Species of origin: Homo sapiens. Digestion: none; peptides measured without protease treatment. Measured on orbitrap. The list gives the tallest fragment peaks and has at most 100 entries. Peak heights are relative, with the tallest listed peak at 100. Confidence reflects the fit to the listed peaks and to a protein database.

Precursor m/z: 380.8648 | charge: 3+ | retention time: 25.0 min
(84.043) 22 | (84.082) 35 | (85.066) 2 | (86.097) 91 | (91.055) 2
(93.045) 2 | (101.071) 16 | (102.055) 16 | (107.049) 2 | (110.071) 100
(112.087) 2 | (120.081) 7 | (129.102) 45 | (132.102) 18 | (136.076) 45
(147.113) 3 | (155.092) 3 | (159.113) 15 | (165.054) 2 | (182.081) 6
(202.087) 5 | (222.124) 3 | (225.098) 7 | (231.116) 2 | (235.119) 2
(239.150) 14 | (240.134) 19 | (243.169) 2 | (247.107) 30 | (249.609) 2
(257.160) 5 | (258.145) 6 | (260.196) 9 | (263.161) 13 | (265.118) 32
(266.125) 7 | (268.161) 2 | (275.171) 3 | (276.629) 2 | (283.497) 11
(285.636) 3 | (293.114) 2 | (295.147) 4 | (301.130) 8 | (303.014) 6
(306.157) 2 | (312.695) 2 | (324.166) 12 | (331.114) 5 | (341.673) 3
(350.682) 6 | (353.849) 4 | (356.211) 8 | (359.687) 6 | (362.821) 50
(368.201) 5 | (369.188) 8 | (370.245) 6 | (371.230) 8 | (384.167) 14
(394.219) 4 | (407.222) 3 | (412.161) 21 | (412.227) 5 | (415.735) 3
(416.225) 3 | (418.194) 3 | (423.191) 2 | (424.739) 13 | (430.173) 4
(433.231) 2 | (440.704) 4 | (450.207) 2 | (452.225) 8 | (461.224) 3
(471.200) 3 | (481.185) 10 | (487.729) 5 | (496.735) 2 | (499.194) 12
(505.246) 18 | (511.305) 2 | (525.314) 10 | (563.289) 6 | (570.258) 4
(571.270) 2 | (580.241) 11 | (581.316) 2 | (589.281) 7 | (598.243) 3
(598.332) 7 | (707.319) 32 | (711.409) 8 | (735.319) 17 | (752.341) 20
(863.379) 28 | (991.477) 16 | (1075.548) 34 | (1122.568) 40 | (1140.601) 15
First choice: EYHSVHQKL (0.99)
Molecular formula: C51H77N15O15 | Error: +0.2 ppm | Bonds covered: 6 of 8 | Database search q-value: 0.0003 | Protein: BBSome complex member BBS2 (BBS2, Q9BXC9) | Location: 602-610 | Precursor neutral mass: 1139.573 Da | Order not fixed by the main ion series: E1-Y2, H6-Q7
Matched peaks: 132.102: y(1); 260.196: y(2); 525.314: y(4); 263.161: y(4)²⁺; 312.695: y(5)²⁺; 711.409: y(6); 356.211: y(6)²⁺; 424.739: y(7)²⁺; 283.497: y(7)³⁺; 293.114: b(2); 430.173: b(3); 505.246: b(8)²⁺; 243.169: y(2)-NH3; 370.245: y(3)-H2O; 371.230: y(3)-NH3; 415.735: y(7)-H2O²⁺; 416.225: y(7)-NH3²⁺; 412.161: b(3)-H2O; 499.194: b(4)-H2O; 735.319: b(6)-H2O; 863.379: b(7)-H2O; 991.477: b(8)-H2O; 496.735: b(8)-NH3²⁺; 102.055: a(1); 265.118: a(2); 225.098: HS internal; 257.160: QK internal; 266.125: HQ internal; 301.130: YH internal; 306.157: HSV-H2O internal; 324.166: HSV internal; 394.219: HQK internal; 452.225: SVHQ internal; 461.224: HSVH internal; 84.043: immonium E-H2O; 84.082: immonium K-NH3; 86.097: immonium L/I; 101.071: immonium Q; 110.071: immonium H; 136.076: immonium Y